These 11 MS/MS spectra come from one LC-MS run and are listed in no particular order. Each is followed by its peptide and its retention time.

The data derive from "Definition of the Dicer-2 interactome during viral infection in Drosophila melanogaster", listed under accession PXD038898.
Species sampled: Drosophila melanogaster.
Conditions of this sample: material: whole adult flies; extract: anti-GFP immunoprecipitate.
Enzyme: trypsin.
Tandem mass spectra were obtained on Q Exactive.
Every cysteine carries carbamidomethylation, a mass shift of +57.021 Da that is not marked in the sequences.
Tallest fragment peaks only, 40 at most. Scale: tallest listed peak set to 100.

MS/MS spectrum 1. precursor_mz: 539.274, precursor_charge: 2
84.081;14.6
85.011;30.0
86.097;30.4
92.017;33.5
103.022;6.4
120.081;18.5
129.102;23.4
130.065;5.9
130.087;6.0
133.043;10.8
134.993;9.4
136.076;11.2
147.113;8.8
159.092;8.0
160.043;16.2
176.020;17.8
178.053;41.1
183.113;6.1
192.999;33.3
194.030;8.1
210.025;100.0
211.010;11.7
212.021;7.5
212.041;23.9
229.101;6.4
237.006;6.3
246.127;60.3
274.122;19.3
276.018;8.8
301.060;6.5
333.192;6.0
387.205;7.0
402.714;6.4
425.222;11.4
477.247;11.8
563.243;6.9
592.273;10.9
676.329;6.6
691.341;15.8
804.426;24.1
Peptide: CLLVDGSWK (0.99)
Labelled peaks: 246.127 -> a2, 86.097 -> immonium L/I, 804.426 -> y7, 129.102 -> y1-H2O, 274.122 -> b2, 691.341 -> y6, 84.081 -> immonium K-NH3, 477.247 -> y4, 592.273 -> y5, 133.043 -> a1, 147.113 -> y1, 159.092 -> immonium W, 387.205 -> b3, 402.714 -> y7 2+, 333.192 -> y2, 130.087 -> y1-NH3
tR = 95.6 min

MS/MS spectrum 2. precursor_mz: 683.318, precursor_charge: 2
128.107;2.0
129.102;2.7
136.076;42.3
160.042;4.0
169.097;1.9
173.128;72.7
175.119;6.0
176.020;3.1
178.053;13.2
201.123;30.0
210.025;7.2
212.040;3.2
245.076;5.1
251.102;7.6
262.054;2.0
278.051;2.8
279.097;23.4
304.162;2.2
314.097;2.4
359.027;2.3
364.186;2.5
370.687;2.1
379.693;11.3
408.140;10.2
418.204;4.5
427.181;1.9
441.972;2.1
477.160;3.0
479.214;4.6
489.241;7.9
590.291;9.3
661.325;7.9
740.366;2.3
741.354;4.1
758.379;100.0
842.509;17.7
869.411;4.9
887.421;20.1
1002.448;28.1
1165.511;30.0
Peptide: SIYDEPATANER (0.99)
Labelled peaks: 758.379 -> y7, 173.128 -> a2, 136.076 -> immonium Y, 201.123 -> b2, 1165.511 -> y10, 1002.448 -> y9, 279.097 -> internal YD, 887.421 -> y8, 379.693 -> y7 2+, 408.140 -> internal YDE, 590.291 -> y5, 661.325 -> y6, 489.241 -> y4, 251.102 -> internal YD-CO, 175.119 -> y1, 245.076 -> internal DE, 869.411 -> y8-H2O, 479.214 -> b4, 418.204 -> y3, 741.354 -> y7-NH3, 364.186 -> b3, 740.366 -> y7-H2O, 304.162 -> y2, 370.687 -> y7-H2O 2+, 169.097 -> internal PA
tR = 59.5 min

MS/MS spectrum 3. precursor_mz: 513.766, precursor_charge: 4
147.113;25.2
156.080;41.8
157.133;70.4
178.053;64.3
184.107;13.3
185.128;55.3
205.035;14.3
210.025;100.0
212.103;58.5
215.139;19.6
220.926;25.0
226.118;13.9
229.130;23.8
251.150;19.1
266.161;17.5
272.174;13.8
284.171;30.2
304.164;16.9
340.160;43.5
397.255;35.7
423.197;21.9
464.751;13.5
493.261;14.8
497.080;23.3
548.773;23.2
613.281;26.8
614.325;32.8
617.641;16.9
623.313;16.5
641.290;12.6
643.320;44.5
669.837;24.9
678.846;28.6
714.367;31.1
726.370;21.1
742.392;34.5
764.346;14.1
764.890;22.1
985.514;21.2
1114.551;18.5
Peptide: IAPNQTAELEDKVMDLHK (0.99)
Labelled peaks: 157.133 -> a2, 212.103 -> internal PN, 185.128 -> b2, 643.320 -> y5, 340.160 -> internal PNQ, 397.255 -> y3, 742.392 -> y6, 614.325 -> y10 2+, 714.367 -> y12 2+, 284.171 -> y2, 678.846 -> y11 2+, 147.113 -> y1, 669.837 -> y11-H2O 2+, 548.773 -> y9-H2O 2+, 764.890 -> y13 2+, 985.514 -> y8, 251.150 -> internal LH, 1114.551 -> y9, 266.161 -> y2-H2O, 623.313 -> y16 3+, 493.261 -> y8 2+, 184.107 -> internal PN-CO, 641.290 -> internal PNQTAE
tR = 114.7 min

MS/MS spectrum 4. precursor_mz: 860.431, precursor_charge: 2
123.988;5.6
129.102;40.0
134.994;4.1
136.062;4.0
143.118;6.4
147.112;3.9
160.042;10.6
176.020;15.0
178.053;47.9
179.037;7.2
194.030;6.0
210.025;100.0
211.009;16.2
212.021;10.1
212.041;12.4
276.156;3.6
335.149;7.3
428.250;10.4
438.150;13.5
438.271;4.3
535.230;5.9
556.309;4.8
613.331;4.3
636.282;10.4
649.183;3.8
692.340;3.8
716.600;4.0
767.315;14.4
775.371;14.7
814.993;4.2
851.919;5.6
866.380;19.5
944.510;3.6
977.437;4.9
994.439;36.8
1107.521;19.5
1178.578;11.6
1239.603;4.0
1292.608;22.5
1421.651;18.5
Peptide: AVKENAIQVMTAECR (0.99)
Labelled peaks: 994.439 -> y8, 1292.608 -> y11, 866.380 -> y7, 1107.521 -> y9, 1421.651 -> y12, 775.371 -> y13 2+, 767.315 -> y6, 1178.578 -> y10, 636.282 -> y5, 428.250 -> b4, 335.149 -> y2, 143.118 -> a2, 535.230 -> y4, 851.919 -> p-NH3 2+, 613.331 -> b6
tR = 84.3 min

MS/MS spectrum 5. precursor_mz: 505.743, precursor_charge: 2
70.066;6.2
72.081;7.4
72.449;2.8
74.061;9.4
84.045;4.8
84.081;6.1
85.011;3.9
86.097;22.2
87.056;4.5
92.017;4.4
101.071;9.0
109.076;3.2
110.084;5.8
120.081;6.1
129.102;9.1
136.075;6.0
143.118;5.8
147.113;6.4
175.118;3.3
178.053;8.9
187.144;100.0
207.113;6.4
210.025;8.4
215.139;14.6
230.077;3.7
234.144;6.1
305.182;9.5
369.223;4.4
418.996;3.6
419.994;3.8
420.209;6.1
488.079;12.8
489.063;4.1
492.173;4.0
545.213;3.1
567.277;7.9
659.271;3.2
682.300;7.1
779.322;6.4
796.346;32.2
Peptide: TLNDFDASK (0.99)
Labelled peaks: 187.144 -> a2, 796.346 -> y7, 86.097 -> immonium L/I, 215.139 -> b2, 305.182 -> y3, 74.061 -> a1, 129.102 -> y1-H2O, 567.277 -> y5, 682.300 -> y6, 147.113 -> y1, 779.322 -> y7-NH3, 84.081 -> immonium K-NH3, 420.209 -> y4, 234.144 -> y2, 120.081 -> immonium F, 87.056 -> immonium N, 492.173 -> internal NDFD, 230.077 -> internal ND
tR = 50.8 min

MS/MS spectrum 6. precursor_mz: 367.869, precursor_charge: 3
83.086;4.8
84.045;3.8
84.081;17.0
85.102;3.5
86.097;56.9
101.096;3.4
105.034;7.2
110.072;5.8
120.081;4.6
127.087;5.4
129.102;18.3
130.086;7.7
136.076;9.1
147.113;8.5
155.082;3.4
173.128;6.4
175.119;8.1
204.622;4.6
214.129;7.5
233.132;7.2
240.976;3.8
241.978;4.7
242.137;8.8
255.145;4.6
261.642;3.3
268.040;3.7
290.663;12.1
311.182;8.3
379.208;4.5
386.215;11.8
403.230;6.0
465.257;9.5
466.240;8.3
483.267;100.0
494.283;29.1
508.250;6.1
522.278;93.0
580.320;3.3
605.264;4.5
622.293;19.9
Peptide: RGPPGGPPGGPR (0.99)
Labelled peaks: 483.267 -> y5, 522.278 -> b6, 494.283 -> a6, 290.663 -> y6 2+, 386.215 -> y4, 465.257 -> b5, 242.137 -> y5 2+, 466.240 -> y5-NH3, 311.182 -> b3, 175.119 -> y1, 214.129 -> b2, 233.132 -> b5 2+, 127.087 -> internal GP-CO, 255.145 -> y2-NH3, 204.622 -> b4 2+, 155.082 -> internal GP, 261.642 -> b6 2+, 580.320 -> y6
tR = 34.9 min

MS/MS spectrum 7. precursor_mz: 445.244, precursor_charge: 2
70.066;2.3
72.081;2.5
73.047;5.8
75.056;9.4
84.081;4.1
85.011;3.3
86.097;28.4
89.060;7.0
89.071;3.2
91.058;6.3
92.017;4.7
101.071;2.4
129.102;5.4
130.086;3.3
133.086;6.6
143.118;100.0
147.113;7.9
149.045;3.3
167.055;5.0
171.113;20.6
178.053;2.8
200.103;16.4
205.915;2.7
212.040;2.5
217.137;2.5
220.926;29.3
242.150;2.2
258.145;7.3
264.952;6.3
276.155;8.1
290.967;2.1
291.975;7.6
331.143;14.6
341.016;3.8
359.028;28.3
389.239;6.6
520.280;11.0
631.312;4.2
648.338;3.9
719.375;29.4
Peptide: GIAQMIEK (0.99)
Labelled peaks: 143.118 -> a2, 719.375 -> y6, 86.097 -> immonium L/I, 171.113 -> b2, 200.103 -> internal AQ, 331.143 -> internal AQM, 520.280 -> y4, 276.155 -> y2, 147.113 -> y1, 258.145 -> y2-H2O, 389.239 -> y3, 129.102 -> y1-H2O, 631.312 -> y5-NH3, 84.081 -> immonium K-NH3, 648.338 -> y5, 130.086 -> y1-NH3, 101.071 -> immonium Q, 242.150 -> b3
tR = 72.2 min

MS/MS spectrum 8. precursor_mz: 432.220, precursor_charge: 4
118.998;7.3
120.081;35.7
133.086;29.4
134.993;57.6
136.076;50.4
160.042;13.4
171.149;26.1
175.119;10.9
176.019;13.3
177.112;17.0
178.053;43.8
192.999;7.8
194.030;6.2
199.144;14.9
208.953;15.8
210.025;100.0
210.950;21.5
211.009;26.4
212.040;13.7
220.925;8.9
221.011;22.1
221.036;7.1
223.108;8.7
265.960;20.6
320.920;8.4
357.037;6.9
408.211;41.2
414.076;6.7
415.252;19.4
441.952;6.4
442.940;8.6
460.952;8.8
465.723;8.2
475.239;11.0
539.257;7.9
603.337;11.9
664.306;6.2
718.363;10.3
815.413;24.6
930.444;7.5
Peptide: VVVTSYFDPDKYHR (0.99)
Labelled peaks: 136.076 -> immonium Y, 408.211 -> y6 2+, 120.081 -> immonium F, 171.149 -> a2, 815.413 -> y6, 199.144 -> b2, 603.337 -> y4, 475.239 -> y3, 175.119 -> y1, 718.363 -> y5, 465.723 -> y7 2+, 539.257 -> y8 2+, 930.444 -> y7, 664.306 -> y10 2+
tR = 109.7 min

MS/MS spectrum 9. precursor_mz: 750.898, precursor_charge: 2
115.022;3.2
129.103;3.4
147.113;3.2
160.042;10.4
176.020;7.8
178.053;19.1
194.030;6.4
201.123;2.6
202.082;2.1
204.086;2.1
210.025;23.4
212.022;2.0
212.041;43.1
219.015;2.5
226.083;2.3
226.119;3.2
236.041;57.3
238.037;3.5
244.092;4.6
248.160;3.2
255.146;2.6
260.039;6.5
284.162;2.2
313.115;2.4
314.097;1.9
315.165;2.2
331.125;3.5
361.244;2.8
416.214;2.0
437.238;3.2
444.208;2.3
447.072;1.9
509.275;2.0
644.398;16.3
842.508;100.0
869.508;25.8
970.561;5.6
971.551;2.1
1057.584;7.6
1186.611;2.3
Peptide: LSNESTPQPSVITK (0.99)
Labelled peaks: 869.508 -> y8, 644.398 -> y6, 1057.584 -> y10, 970.561 -> y9, 129.103 -> y1-H2O, 147.113 -> y1, 248.160 -> y2, 361.244 -> y3, 201.123 -> b2, 444.208 -> b4, 315.165 -> b3, 416.214 -> a4
tR = 61.5 min

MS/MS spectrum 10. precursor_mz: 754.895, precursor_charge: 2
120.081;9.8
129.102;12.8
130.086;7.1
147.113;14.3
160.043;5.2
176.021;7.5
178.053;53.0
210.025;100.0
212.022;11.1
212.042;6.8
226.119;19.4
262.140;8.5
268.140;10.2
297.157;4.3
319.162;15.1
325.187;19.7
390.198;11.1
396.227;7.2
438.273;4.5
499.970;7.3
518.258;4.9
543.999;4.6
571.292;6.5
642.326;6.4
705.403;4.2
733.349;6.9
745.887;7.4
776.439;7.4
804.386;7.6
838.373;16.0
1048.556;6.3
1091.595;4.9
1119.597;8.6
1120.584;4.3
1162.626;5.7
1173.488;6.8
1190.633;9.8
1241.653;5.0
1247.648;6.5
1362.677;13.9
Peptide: [-17.0265]-QRPNLLAGGTGAAGDK (0.99)
Labelled peaks: 325.187 -> internal PNL, 319.162 -> y3, 147.113 -> y1, 1362.677 -> b15, 129.102 -> y1-H2O, 390.198 -> y4, 268.140 -> b2, 1190.633 -> b13, 1119.597 -> b12, 262.140 -> y2, 804.386 -> y10, 745.887 -> p-H2O 2+, 776.439 -> b7, 130.086 -> y1-NH3, 733.349 -> y9, 1247.648 -> b14, 1048.556 -> b11, 1241.653 -> y14, 518.258 -> y6, 1091.595 -> a12, 438.273 -> internal PNLL, 705.403 -> b6
tR = 70.5 min

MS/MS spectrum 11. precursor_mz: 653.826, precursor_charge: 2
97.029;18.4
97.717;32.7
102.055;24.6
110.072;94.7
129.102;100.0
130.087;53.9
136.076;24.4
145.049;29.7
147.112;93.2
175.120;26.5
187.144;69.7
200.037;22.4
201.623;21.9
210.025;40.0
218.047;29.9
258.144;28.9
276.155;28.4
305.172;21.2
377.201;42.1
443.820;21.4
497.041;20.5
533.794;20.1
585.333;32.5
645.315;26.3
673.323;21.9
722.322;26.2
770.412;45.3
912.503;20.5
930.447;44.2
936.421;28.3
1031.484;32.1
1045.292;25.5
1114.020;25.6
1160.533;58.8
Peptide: TLRVDNACTEK (0.99)
Labelled peaks: 129.102 -> y1-H2O, 147.112 -> y1, 187.144 -> a2, 1160.533 -> b10, 130.087 -> y1-NH3, 770.412 -> b7, 930.447 -> b8, 377.201 -> y3, 585.333 -> b5, 1031.484 -> b9, 258.144 -> y2-H2O, 276.155 -> y2, 645.315 -> p-NH3 2+, 102.055 -> immonium E
tR = 36.4 min